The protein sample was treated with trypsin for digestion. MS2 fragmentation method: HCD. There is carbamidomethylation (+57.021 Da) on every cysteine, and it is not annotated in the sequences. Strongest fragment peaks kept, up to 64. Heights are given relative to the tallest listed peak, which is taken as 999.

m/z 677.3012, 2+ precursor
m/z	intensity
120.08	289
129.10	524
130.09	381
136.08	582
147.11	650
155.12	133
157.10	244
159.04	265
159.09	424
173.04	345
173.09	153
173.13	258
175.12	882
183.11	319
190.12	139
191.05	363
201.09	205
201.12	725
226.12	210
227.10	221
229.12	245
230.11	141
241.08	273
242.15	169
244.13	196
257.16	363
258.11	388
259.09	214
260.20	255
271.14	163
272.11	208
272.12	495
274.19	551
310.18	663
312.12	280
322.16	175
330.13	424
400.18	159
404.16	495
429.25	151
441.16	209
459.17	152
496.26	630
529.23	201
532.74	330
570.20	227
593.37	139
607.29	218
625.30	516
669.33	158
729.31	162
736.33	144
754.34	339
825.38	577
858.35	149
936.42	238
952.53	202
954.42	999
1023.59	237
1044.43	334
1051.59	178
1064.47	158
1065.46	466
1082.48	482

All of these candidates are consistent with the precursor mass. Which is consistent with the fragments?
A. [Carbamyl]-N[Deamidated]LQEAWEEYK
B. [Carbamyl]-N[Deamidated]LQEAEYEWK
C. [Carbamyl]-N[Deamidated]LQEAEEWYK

C, namely [Carbamyl]-N[Deamidated]LQEAEEWYK. Matched b and y ions per candidate: 11 for A, 11 for B and 15 for C.

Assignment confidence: high
Matched peaks:
y1-H2O 129.10
y1-NH3 130.09
imm(Y) 136.08
y1 147.11
b1 159.04
imm(W) 159.09
int. EA-CO 173.09
int. EA 201.09
int. QE-CO 230.11
int. EE-H2O 241.08
int. LQ 242.15
a2 244.13
int. QE 258.11
int. EE 259.09
b2 272.12
y2 310.18
int. EAE-H2O 312.12
int. EAE 330.13
b3 400.18
int. EAEE 459.17
y3 496.26
b4 529.23
y8-H2O^2 532.74
y4-H2O 607.29
y4 625.30
b6 729.31
y5-H2O 736.33
y5 754.34
y6 825.38
b7 858.35
y7 954.42
b8 1044.43
y8-H2O 1064.47
y8-NH3 1065.46
y8 1082.48